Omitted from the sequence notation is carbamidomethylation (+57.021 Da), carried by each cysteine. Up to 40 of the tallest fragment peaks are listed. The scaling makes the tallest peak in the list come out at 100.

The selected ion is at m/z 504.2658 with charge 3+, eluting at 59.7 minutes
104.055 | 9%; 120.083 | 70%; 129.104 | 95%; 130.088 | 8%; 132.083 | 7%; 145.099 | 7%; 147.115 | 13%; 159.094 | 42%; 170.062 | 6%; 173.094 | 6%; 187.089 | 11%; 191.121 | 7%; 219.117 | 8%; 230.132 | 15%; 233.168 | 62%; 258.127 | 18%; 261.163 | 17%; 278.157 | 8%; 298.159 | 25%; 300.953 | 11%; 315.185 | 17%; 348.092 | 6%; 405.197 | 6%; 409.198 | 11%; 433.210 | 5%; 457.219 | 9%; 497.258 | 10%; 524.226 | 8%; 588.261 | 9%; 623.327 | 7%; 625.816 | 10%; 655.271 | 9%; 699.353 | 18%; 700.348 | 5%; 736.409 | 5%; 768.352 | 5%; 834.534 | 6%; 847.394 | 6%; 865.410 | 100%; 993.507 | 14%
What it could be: {"IFAWKPLMDMMK": "99%"}
PTMs: none
Formula: C71H111N15O15S3
Monoisotopic mass: 1509.7546 Da
Precursor error: +13.8 ppm
Backbone bonds with an ion: 10 of 11
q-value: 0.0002
Protein match: ATP synthase subunit b (atpF, A0A2X0QP91)
Position in protein: 35-46
Protein's organism: Brochothrix thermosphacta
Neutral mass: 1509.776 Da
Residues the ladder does not order: A3-W4
Labelled peaks: 104.06 is immonium M, 120.08 is immonium F, 129.10 is y1-H2O, 130.09 is y1-NH3, 147.12 is y1, 159.09 is immonium W, 191.12 is FA-CO internal, 219.12 is FA internal, 230.13 is AW-CO internal, 233.17 is a2, 258.13 is AW internal, 261.16 is b2, 278.16 is y2, 315.19 is WK internal, 405.20 is FAW internal, 409.20 is y3, 433.21 is y7²⁺, 457.22 is PLMD internal, 497.26 is y8²⁺, 524.23 is y4, 588.26 is PLMDM internal, 625.82 is y10²⁺, 655.27 is y5, 699.35 is y11²⁺, 768.35 is y6, 847.39 is y7-H2O, 865.41 is y7, 993.51 is y8

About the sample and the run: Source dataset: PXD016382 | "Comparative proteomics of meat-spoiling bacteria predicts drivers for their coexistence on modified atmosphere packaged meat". Experimental condition: material: bacterial cells; medium: meat simulation medium; time: exponential growth phase. Protein cleavage by trypsin. MS/MS on Q Exactive HF-X, fragmentation by HCD.